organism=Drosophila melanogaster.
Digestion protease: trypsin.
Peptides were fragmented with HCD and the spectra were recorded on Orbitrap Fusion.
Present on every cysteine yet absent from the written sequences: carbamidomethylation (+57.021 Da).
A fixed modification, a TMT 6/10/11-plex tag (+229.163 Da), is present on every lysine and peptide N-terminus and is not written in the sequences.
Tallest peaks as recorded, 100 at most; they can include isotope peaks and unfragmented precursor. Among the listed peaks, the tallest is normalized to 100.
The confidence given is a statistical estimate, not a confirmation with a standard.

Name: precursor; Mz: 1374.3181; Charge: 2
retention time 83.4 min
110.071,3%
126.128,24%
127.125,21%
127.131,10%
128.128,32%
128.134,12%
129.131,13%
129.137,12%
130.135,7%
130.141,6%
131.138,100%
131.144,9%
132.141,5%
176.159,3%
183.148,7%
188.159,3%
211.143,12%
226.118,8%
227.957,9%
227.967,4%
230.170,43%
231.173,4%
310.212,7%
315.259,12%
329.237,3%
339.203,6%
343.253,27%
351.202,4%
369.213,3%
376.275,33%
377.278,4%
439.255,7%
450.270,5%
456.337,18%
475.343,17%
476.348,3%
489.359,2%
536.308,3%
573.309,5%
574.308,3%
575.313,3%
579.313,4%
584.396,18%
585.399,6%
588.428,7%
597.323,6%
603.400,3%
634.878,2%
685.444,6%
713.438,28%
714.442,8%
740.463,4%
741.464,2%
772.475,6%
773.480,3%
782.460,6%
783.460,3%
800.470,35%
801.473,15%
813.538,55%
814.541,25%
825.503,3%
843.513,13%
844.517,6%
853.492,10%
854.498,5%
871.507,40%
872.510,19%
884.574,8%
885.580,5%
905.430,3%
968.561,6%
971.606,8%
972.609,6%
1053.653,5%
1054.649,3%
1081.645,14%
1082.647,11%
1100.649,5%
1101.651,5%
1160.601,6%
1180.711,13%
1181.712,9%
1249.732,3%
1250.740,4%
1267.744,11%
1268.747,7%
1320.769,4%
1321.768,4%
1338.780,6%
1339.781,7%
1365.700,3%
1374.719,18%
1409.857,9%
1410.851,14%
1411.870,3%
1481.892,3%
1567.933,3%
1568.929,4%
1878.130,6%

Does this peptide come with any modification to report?
No, none.

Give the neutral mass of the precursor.
Applying (m/z − 1.00728) × 2 yields 2746.622 Da.

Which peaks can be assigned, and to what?
- 131.14: reporter
- 813.54: y5
- 230.17: cleaved tag
- 871.51: b6
- 800.47: b5
- 376.28: y1
- 128.13: reporter
- 713.44: b4
- 343.25: b1
- 814.54: y5 isotope
- 126.13: reporter
- 127.13: reporter
- 872.51: b6 isotope
- 584.40: b3
- 456.34: b2
- 475.34: y2
- 801.47: b5 isotope
- 1081.65: b8
- 1410.85: y11 isotope
- 129.13: reporter
- 1180.71: b9
- 843.51: a6
- 315.26: a1
- 128.13: reporter
- 129.14: reporter
- 211.14: int PI
- 1082.65: b8 isotope
- 1267.74: b10
- 127.13: reporter
- 853.49: b6-H2O
- 1409.86: y11
- 1181.71: b9 isotope
- 131.14: reporter
- 884.57: y6
- 226.12: int PQ
- 971.61: y7
- 714.44: b4 isotope
- 130.14: reporter
- 183.15: int PI-CO
- 588.43: y3
- 310.21: int PIV
- 1339.78: b11 isotope
- 1268.75: b10 isotope
- 439.26: int PLVE
- 585.40: b3 isotope
- 844.52: a6 isotope
- 1338.78: b11
- 130.14: reporter
- 772.48: a5
- 685.44: a4
- 968.56: b7
- 339.20: int PQI
- 597.32: int PLVESA
- 972.61: y7 isotope
- 782.46: b5-H2O
- 1101.65: y8 isotope
- 1100.65: y8
- 132.14: reporter isotope
- 885.58: y6 isotope
- 854.50: b6-H2O isotope
- 1053.65: a8
- 1321.77: b11-H2O isotope
- 231.17: cleaved tag isotope
- 377.28: y1 isotope
- 1320.77: b11-H2O
- 1568.93: y13 isotope
- 1250.74: b10-H2O isotope
- 476.35: y2 isotope
- 1567.93: y13
- 1249.73: b10-H2O
- 773.48: a5 isotope
- 1054.65: a8 isotope
- 369.21: int SAPI
- 783.46: b5-H2O isotope

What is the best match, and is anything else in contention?
ILQESAPIVSAPLVESAPQIVK - confident

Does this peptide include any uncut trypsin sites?
None present.

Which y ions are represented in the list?
y1, y2, y3, y5, y6, y7, y8, y11 and y13.

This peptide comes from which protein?
DUF4766 domain-containing protein (Dmel\CG2962, Q9W2X5), residues 133 to 154 (other genes whose proteins hold it: 1).

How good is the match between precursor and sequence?
Theory gives m/z 1374.3198; the error is then -1.2 ppm.